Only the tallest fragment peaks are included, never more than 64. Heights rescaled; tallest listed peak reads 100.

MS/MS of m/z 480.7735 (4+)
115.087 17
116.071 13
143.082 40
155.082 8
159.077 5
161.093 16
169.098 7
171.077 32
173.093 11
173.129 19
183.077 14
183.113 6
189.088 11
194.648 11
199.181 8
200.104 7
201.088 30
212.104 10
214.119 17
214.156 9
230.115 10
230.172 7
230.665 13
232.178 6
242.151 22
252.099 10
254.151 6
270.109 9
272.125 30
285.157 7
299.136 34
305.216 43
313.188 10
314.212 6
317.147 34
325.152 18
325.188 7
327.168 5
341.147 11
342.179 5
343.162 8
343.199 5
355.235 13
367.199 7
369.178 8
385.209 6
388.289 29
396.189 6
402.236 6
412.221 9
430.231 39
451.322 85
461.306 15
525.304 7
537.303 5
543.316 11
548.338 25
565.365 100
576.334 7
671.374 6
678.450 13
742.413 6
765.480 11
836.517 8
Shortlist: {"STQLLQAAAAEASLNK[TMTpro]": "99%"}
Modifications: a TMTpro tag on K16
Formula: C76[13C]7H143N21[15N]2O28
Intensity explained: 76%
Bonds covered: 11 of 15
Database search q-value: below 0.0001
Organism: Mus musculus
Neutral mass: 1919.065 Da
Fragment ions: 451.322: y1 | 565.365: y2 | 678.450: y3 | 765.480: y4 | 836.517: y5 | 189.088: b2 | 317.147: b3 | 430.231: b4 | 543.316: b5 | 671.374: b6 | 742.413: b7 | 548.338: y2-NH3 | 171.077: b2-H2O | 299.136: b3-H2O | 412.221: b4-H2O | 525.304: b5-H2O | 161.093: a2 | 402.236: a4 | 115.087: internal AA-CO | 143.082: internal AA | 159.077: internal AS | 173.093: internal AE-CO | 183.077: internal AE-H2O | 200.104: internal QA | 201.088: internal AE | 212.104: internal TQ-H2O | 214.119: internal AAA | 214.156: internal QL-CO | 230.115: internal TQ | 242.151: internal QL | 272.125: internal AAE | 285.157: internal AAAA | 313.188: internal LQA | 325.188: internal TQL-H2O | 342.179: internal QAAA | 343.162: internal AAAE | 343.199: internal TQL | 355.235: internal QLL | 305.216: intact tag

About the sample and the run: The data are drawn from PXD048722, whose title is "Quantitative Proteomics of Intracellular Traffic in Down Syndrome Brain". Organism: Mus musculus. The sample: strain: Ts65Dn x B6C3F1 offspring; material: cerebral cortex synaptic fraction; extract: Triton-insoluble synaptic fraction. enzyme=trypsin. Mass spectrometer used: Orbitrap Fusion.